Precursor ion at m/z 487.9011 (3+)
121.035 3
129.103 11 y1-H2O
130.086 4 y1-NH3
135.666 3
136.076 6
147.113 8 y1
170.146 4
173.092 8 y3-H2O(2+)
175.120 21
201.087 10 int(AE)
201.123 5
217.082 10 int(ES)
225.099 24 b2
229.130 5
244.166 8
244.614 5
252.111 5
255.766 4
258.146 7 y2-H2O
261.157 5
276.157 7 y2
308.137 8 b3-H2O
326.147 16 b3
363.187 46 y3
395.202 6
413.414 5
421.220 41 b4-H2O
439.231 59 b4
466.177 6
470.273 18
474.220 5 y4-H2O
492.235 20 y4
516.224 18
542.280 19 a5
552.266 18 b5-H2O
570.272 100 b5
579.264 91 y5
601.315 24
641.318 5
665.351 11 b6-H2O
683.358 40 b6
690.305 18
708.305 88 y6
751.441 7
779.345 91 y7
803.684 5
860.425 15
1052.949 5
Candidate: SHTLMLAESESEK
Probability correct: 99%
Monoisotopic mass: 1460.6817 Da
Precursor error: -0.2 ppm
Matched intensity: 78%
Neutral mass: 1460.681 Da
Stretches of unproven order: S1-H2

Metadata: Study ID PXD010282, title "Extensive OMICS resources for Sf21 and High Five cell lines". The study covers Spodoptera frugiperda and Trichoplusia ni. The sample was digested using trypsin. Processing: isotope clusters collapsed and converted to charge 1; other peaks left as measured.